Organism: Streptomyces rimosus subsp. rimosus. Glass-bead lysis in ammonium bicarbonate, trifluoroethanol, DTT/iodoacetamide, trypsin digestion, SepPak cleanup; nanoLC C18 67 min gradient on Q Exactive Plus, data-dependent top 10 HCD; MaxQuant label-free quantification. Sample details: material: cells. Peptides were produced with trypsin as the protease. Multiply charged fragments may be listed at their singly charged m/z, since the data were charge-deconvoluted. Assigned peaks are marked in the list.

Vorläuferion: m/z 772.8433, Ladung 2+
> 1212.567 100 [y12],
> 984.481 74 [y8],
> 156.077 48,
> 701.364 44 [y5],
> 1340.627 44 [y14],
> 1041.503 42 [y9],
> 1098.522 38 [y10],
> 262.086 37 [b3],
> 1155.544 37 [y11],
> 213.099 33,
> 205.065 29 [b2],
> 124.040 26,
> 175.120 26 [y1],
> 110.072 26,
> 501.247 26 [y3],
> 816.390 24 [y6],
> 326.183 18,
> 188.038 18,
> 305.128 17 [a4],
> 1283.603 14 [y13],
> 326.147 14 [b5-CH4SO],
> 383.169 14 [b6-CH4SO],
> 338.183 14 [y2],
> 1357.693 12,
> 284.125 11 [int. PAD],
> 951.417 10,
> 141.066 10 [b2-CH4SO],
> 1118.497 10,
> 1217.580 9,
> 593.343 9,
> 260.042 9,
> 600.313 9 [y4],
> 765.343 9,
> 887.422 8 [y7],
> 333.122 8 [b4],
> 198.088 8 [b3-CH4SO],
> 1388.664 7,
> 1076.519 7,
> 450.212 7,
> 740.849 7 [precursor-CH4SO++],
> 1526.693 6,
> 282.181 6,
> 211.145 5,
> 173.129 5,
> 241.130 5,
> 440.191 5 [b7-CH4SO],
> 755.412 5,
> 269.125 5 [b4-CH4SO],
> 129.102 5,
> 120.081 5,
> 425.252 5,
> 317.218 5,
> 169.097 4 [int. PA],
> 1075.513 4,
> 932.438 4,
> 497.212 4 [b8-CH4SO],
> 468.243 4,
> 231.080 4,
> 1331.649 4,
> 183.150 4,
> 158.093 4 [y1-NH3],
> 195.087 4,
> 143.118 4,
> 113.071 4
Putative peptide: GM[Oxidation]GAGGGGPADTVYYR, 99%
Formula: C65H97N19O23S; Calculated mass: 1543.6725 Da; Error: -0.3 ppm; Matched intensity: 66%; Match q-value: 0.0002; Protein: Linear gramicidin synthase subunit B (lgrB1, A0ABY3YSQ8); Residues: 1822-1837; Protein's organism: Streptomyces rimosus